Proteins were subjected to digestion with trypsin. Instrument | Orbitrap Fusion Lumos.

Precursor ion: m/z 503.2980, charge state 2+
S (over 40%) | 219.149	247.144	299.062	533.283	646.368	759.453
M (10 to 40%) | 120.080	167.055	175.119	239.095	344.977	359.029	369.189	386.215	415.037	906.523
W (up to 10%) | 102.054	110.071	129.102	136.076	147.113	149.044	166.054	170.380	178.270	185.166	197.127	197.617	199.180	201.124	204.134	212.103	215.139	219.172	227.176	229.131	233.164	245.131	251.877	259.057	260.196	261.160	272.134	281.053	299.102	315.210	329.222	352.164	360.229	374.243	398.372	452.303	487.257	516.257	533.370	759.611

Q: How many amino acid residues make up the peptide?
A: 8 residues long.

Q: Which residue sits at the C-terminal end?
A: Residue: arginine (R).

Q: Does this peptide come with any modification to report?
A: The answer is no.

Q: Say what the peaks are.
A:
* 175.119 = y1 +R
* 386.215 = y3 +PN
* 533.283 = y4 +F
* 646.368 = y5 +L
* 759.453 = y6 +I
* 906.523 = y7 +F
* 247.144 = b2 +VF
* 360.229 = b3 +I
* 272.134 = y2-NH3
* 369.189 = y3-NH3
* 516.257 = y4-NH3
* 229.131 = b2-H2O
* 219.149 = a2
* 199.180 = int. IL-CO
* 212.103 = int. PN
* 227.176 = int. IL
* 233.164 = int. FI-CO
* 245.131 = int. FP
* 261.160 = int. FI
* 374.243 = int. FIL
* 120.080 = F immonium

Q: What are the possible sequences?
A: VFILFPNR (confidence 99%)